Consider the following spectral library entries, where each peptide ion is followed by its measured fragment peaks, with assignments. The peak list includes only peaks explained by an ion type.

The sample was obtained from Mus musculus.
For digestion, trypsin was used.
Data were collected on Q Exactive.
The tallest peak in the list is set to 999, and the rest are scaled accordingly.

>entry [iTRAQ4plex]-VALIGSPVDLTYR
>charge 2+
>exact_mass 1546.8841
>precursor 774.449
picco 136.076: 79 <Imm-Y>
picco 145.108: 398 <intact tag>
picco 158.093: 54 <y1-NH3+>
picco 169.134: 62 <internal PV-CO>
picco 175.119: 330 <y1+>
picco 197.129: 46 <internal PV>
picco 216.182: 179 <a1+>
picco 237.123: 43 <internal TY-CO>
picco 244.178: 295 <b1+>
picco 265.118: 36 <internal TY>
picco 284.161: 28 <internal SPV>
picco 287.220: 50 <a2+>
picco 312.155: 314 <internal PVD>
picco 315.215: 766 <b2+>
picco 321.156: 121 <y2-NH3+>
picco 330.166: 27 <internal DLT>
picco 338.182: 80 <y2+>
picco 399.187: 50 <internal SPVD>
picco 400.304: 488 <a3+>
picco 422.203: 55 <y3-NH3+>
picco 425.240: 72 <internal PVDL>
picco 428.299: 999 <b3+>
picco 439.230: 88 <y3+>
picco 513.389: 50 <a4+>
picco 526.287: 39 <internal PVDLT>
picco 534.303: 45 <y4-H2O+>
picco 535.287: 44 <y4-NH3+>
picco 541.383: 123 <b4+>
picco 552.315: 949 <y4+>
picco 598.405: 75 <b5+>
picco 650.315: 50 <y5-NH3+>
picco 667.342: 63 <y5+>
picco 667.427: 51 <b6-H2O+>
picco 685.438: 60 <b6+>
picco 846.439: 54 <y7-NH3+>
picco 863.463: 288 <y7+>
picco 950.495: 143 <y8+>
picco 989.506: 57 <y9-H2O+>
picco 996.586: 28 <b9+>
picco 1007.516: 858 <y9+>
picco 1120.600: 505 <y10+>
picco 1233.684: 197 <y11+>
picco 1286.712: 27 <y12-H2O+>
picco 1304.721: 386 <y12+>
Probability: 99%

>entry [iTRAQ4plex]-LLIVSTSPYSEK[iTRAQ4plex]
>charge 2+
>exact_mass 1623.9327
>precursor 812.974
picco 136.076: 181 <Imm-Y>
picco 145.108: 653 <intact tag>
picco 185.092: 60 <internal SP>
picco 217.082: 49 <internal SE>
picco 227.175: 60 <internal LI>
picco 230.198: 226 <a1+>
picco 258.193: 616 <b1+>
picco 291.214: 823 <y1+>
picco 330.143: 90 <internal SPY-H2O>
picco 343.281: 129 <a2+>
picco 348.154: 86 <internal SPY>
picco 371.277: 999 <b2+>
picco 402.248: 115 <y2-H2O+>
picco 420.257: 236 <y2+>
picco 456.366: 225 <a3+>
picco 484.362: 733 <b3+>
picco 489.279: 68 <y3-H2O+>
picco 507.290: 549 <y3+>
picco 583.429: 150 <b4+>
picco 652.449: 70 <b5-H2O+>
picco 670.351: 89 <y4+>
picco 670.464: 55 <b5+>
picco 749.392: 79 <y5-H2O+>
picco 767.405: 888 <y5+>
picco 854.438: 381 <y6+>
picco 955.485: 130 <y7+>
picco 1024.506: 51 <y8-H2O+>
picco 1042.517: 391 <y8+>
picco 1141.585: 277 <y9+>
picco 1254.667: 75 <y10+>
Probability: 99%

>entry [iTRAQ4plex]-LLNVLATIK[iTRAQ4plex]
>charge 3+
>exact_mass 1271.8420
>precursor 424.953
picco 145.098: 20 <internal AT-CO>
picco 145.108: 99 <intact tag>
picco 157.134: 21 <internal LA-CO>
picco 173.092: 18 <internal AT>
picco 185.128: 14 <internal LA>
picco 230.198: 47 <a1+>
picco 258.193: 120 <b1+>
picco 274.187: 14 <y1-NH3+>
picco 279.690: 14 <y4-H2O++>
picco 291.215: 713 <y1+>
picco 343.282: 11 <a2+>
picco 371.277: 110 <b2+>
picco 404.299: 278 <y2+>
picco 457.325: 109 <a3+>
picco 485.320: 999 <b3+>
picco 487.334: 29 <y3-H2O+>
picco 505.347: 187 <y3+>
picco 556.395: 182 <a4+>
picco 558.373: 122 <y4-H2O+>
picco 576.384: 225 <y4+>
picco 584.389: 479 <b4+>
picco 671.457: 13 <y5-H2O+>
picco 689.470: 13 <y5+>
picco 697.473: 41 <b5+>
Probability: 99%